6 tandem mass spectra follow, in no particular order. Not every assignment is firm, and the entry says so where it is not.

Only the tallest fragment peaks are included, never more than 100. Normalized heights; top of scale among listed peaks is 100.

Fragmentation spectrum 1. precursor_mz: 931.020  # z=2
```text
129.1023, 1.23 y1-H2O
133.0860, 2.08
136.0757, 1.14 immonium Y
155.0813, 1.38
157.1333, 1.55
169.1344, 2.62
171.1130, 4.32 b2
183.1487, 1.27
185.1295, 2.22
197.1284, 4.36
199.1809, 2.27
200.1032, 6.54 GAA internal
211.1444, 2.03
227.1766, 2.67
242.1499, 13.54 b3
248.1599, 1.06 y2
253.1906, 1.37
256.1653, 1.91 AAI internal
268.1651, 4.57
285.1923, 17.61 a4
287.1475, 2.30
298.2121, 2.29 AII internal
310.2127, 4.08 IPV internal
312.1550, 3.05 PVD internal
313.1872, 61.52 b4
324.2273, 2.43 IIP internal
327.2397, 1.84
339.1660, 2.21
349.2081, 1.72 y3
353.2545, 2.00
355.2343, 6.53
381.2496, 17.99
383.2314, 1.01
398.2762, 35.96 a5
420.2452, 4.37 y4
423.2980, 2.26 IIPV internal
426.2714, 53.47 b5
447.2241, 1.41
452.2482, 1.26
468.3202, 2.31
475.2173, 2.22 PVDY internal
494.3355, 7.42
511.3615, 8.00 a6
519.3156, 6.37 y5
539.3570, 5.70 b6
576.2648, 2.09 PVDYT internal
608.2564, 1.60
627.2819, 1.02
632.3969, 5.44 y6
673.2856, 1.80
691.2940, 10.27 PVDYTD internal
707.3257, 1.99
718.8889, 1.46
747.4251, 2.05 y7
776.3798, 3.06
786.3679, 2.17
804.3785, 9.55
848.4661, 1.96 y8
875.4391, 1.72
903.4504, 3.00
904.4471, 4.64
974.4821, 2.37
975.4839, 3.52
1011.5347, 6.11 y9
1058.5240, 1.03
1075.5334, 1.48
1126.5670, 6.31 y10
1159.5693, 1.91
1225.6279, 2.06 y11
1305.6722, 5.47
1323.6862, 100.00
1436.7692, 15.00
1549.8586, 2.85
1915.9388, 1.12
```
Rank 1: LGAAIIPVDYTDIVATTK
Match probability: 0.99

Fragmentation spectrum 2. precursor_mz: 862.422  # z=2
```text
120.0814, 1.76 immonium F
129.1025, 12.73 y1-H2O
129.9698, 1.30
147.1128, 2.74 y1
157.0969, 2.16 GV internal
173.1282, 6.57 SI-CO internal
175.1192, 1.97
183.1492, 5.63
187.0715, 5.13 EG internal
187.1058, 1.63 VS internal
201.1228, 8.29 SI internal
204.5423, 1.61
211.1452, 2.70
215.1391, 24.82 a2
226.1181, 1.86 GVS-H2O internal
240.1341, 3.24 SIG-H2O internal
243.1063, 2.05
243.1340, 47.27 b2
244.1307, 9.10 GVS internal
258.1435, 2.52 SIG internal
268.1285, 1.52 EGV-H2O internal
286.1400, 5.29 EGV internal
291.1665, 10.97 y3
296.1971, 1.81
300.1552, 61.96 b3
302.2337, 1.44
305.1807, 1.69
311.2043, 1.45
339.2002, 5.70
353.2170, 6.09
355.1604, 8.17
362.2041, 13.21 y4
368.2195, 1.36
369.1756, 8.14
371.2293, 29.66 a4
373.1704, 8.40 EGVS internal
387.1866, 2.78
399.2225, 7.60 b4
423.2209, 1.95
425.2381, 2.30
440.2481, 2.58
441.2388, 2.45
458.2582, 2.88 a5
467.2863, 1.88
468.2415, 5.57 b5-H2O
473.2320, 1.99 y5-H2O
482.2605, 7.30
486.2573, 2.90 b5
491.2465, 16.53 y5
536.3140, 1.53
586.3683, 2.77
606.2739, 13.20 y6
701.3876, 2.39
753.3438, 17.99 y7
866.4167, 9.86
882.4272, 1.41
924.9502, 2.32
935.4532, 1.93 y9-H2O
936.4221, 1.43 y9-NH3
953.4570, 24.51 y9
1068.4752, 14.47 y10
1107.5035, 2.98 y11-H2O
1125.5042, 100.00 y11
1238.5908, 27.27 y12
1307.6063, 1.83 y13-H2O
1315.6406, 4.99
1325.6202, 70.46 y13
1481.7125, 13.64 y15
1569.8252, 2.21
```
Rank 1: LEGVSIGDSLFDEAGSK
Match probability: 0.99

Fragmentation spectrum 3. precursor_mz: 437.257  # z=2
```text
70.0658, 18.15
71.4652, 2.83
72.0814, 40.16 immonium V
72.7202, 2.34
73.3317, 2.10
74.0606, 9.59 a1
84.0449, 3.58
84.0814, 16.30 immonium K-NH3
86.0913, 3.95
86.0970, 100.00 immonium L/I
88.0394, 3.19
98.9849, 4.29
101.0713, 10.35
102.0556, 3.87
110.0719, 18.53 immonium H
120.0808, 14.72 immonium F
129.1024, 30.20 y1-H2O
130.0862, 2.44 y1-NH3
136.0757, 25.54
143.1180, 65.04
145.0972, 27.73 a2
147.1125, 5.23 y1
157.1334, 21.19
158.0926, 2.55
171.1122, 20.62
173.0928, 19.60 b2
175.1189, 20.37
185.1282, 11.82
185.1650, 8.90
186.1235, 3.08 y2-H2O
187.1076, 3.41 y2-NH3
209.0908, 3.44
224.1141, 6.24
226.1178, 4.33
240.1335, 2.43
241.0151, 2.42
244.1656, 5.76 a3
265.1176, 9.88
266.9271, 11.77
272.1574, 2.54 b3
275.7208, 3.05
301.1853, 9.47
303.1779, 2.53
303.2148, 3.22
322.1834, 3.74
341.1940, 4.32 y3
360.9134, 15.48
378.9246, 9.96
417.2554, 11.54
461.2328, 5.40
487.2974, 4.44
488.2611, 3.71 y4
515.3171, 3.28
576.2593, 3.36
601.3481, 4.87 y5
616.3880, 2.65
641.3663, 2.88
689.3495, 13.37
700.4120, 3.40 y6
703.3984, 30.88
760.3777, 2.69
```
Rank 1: TAVLFHGK at M+1
Match probability: 0.60
Other possibilities: AVSTTLGPK (confidence 0.10); other (confidence 0.30)

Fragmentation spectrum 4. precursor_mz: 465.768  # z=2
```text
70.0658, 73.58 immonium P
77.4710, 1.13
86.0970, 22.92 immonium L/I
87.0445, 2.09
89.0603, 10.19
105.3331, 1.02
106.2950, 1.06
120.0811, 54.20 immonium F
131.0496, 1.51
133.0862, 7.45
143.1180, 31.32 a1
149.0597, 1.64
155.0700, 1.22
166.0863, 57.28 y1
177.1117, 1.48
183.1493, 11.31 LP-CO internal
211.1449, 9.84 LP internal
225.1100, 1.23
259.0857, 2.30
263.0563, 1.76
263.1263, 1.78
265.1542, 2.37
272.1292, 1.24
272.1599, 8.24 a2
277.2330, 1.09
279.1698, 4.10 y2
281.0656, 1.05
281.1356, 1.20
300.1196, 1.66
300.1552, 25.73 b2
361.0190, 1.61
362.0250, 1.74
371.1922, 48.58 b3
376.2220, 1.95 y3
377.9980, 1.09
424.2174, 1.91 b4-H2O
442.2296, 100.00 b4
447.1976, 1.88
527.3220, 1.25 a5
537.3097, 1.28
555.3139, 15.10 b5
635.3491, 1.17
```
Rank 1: [+57.0215]-IEAALPLF
Match probability: 0.70
Other possibilities: other (confidence 0.30)

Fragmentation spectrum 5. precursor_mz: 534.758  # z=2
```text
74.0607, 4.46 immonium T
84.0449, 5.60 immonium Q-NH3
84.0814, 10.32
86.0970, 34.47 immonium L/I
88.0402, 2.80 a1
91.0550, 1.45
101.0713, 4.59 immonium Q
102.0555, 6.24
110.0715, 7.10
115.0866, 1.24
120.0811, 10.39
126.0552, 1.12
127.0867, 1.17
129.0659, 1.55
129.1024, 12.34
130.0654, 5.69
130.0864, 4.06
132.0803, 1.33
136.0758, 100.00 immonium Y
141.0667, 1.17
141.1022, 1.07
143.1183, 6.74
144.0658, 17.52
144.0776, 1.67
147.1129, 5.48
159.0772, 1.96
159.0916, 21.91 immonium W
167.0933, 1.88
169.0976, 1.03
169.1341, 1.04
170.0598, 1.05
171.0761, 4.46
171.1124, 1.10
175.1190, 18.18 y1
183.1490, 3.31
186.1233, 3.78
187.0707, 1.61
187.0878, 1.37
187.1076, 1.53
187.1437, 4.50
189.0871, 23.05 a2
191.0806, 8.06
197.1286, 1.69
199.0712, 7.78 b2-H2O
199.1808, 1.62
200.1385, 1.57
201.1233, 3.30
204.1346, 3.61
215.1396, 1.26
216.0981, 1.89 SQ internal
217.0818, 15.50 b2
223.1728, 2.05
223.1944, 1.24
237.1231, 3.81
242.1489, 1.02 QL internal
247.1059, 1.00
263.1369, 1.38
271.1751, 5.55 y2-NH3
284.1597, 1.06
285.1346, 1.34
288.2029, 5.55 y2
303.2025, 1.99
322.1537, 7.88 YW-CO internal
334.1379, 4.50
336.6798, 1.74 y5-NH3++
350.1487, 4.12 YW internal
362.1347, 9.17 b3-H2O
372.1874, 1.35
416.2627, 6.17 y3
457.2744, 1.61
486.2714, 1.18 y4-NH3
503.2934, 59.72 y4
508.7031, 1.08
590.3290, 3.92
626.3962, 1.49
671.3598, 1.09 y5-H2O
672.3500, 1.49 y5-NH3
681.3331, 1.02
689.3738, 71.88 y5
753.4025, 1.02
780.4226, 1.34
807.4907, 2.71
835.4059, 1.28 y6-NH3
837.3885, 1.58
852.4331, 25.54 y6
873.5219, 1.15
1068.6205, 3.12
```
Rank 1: DTYWSQLR
Match probability: 0.99

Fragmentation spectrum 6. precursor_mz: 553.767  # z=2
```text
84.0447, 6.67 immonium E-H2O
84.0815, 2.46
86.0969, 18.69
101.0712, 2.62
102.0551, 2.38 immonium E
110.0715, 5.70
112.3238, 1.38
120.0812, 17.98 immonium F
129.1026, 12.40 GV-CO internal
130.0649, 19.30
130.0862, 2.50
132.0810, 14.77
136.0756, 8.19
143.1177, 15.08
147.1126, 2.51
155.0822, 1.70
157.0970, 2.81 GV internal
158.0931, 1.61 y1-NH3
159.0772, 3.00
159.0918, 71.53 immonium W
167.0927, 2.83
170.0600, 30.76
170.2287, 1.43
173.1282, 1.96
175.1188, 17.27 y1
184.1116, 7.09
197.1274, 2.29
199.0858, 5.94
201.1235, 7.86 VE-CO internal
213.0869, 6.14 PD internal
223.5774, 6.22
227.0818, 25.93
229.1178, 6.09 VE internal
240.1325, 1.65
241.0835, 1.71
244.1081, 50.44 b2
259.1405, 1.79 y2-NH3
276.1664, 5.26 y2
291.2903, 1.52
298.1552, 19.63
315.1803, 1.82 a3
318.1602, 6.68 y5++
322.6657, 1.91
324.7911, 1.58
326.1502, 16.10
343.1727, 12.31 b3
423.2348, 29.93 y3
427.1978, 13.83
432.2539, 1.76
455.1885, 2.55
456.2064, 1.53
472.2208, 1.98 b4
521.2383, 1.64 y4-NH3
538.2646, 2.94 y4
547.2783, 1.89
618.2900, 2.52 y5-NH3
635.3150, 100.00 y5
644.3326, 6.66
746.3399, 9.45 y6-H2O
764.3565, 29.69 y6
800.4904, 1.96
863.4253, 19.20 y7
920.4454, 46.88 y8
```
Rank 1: WGVEPDFTR
Match probability: 0.99

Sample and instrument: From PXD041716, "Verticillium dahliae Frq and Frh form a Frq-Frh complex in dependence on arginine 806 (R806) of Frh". The analysed material came from Verticillium dahliae JR2. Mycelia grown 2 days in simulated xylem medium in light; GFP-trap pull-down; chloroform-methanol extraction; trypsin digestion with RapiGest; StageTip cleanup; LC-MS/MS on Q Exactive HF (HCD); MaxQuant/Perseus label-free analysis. Digested with trypsin. For these measurements the instrument was Q Exactive HF. Peaks come from MaxQuant's processed lists, in which most multiply charged fragments are given as 1+.